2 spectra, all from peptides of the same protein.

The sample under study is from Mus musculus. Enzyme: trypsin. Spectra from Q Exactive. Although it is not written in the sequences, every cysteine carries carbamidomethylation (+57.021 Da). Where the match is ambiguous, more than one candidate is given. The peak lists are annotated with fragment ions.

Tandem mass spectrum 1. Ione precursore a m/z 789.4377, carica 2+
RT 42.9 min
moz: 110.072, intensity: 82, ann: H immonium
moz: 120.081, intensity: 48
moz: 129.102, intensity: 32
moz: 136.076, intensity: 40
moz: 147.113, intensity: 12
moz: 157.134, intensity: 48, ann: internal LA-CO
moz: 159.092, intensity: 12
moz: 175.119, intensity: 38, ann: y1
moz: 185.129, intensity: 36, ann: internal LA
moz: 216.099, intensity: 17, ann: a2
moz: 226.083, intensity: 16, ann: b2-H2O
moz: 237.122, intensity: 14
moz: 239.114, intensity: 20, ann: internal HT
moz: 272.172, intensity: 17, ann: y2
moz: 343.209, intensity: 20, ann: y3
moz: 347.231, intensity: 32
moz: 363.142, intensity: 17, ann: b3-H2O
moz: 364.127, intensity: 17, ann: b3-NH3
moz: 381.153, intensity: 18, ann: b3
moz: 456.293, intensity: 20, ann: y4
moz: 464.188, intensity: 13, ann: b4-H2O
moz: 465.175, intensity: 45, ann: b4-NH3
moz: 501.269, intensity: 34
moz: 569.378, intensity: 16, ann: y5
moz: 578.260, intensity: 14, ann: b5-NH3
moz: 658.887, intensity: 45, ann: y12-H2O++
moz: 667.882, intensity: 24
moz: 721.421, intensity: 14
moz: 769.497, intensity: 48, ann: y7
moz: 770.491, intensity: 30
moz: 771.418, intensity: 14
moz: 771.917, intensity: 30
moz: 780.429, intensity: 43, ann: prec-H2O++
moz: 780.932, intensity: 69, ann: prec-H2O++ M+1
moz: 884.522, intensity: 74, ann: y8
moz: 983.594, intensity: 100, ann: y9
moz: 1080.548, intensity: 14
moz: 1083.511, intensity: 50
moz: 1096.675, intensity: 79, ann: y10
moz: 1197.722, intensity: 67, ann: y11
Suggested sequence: QDHTIVDTVLLAPR
Confidence: confident, 99%

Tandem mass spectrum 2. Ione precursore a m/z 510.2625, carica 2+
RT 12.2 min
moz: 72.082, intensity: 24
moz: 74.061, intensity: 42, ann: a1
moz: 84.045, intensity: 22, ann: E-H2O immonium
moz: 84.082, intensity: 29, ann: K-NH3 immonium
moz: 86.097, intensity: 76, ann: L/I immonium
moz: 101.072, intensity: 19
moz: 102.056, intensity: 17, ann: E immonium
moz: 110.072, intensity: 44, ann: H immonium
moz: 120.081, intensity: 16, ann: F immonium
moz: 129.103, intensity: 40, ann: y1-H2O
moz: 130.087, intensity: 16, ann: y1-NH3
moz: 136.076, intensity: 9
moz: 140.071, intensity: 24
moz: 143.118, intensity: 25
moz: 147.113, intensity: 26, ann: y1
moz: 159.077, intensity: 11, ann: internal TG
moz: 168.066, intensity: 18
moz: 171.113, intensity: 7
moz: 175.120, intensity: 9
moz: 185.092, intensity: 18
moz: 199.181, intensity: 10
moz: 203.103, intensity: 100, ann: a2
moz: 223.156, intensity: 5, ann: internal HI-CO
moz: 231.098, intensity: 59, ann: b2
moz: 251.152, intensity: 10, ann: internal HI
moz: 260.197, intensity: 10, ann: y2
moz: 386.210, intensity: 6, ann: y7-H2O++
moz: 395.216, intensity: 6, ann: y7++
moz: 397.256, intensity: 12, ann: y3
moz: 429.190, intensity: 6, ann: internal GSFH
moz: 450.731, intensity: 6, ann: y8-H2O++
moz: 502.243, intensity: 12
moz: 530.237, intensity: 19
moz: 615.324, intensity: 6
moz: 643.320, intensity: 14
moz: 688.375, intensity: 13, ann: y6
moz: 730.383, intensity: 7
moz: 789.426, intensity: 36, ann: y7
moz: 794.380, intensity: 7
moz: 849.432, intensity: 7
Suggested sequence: TETGSFHIK
Confidence: confident, 99%

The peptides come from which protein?
Integrin beta-4 (Itgb4, A2A863).